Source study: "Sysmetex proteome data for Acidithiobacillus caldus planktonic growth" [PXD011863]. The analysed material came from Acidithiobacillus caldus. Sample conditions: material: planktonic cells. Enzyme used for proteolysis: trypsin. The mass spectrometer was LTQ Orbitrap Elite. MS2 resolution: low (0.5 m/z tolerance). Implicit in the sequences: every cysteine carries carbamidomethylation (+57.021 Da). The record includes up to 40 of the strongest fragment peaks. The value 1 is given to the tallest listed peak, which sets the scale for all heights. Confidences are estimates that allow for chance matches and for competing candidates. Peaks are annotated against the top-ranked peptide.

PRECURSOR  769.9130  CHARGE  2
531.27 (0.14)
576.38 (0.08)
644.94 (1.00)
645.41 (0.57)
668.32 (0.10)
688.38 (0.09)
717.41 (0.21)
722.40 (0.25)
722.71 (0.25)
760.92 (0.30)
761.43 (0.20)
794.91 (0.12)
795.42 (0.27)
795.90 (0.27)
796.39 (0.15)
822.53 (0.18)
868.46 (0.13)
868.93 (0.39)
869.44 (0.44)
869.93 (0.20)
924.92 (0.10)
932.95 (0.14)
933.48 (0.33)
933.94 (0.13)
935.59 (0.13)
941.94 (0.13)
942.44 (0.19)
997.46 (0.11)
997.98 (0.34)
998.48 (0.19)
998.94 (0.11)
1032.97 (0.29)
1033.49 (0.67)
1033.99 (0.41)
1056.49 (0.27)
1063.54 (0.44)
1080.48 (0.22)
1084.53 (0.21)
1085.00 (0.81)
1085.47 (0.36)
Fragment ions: a5 = 576.38, y11++ = 644.94, y12++ = 688.38, b6 = 717.41, parent-H2O++ = 760.92, y7 = 822.53, y8 = 935.59, y9 = 1063.54
Candidate: YSPQQISAYILQK [0.90]
PTMs: none
Molecular formula: C71H111N17O21
Calculated mass: 1537.8140 Da
Precursor mass error: -1.7 ppm
Protein's organism: Acidithiobacillus caldus
Residues the ladder does not order: P3-Q4, S7-K13